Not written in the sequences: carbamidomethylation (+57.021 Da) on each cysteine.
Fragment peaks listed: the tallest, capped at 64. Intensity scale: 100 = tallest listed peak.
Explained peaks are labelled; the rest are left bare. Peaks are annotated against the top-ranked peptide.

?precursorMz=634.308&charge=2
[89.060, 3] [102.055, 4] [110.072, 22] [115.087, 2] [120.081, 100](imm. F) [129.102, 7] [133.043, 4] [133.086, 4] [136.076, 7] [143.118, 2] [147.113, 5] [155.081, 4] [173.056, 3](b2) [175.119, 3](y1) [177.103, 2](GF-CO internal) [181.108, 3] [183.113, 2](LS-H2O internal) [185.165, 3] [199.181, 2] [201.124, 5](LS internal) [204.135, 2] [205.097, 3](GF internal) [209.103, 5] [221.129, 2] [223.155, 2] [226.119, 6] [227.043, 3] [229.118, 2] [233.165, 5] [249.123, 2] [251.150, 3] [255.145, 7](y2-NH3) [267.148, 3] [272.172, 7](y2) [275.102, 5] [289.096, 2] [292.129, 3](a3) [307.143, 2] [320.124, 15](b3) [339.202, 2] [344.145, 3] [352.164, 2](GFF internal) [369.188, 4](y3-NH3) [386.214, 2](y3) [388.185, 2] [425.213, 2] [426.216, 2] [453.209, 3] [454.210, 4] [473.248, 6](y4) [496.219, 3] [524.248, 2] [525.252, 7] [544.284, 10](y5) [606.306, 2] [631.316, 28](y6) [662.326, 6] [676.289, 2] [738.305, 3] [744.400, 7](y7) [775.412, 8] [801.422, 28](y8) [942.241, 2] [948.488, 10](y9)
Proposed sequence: DGFFGLSASNPR [0.99]
Elemental formula: C56H82N16O18; Calculated mass: 1266.5993 Da; Explained intensity: 60%; Cleavages seen: 10 of 11; Protein match: Laminin subunit beta-2 (Lamb2, P15800); Protein positions: 457-468; Order not shown by the fragments: D1-G2

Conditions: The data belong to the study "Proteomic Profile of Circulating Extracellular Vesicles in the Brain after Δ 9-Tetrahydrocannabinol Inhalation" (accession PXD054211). The material is from Rattus norvegicus. Sample details: strain: Wistar; material: cerebrospinal fluid extracellular vesicles; extract: size-exclusion EV isolation, RIPA lysis, tryptic digest. Proteolytic enzyme: trypsin. Which instrument? Q Exactive HF-X.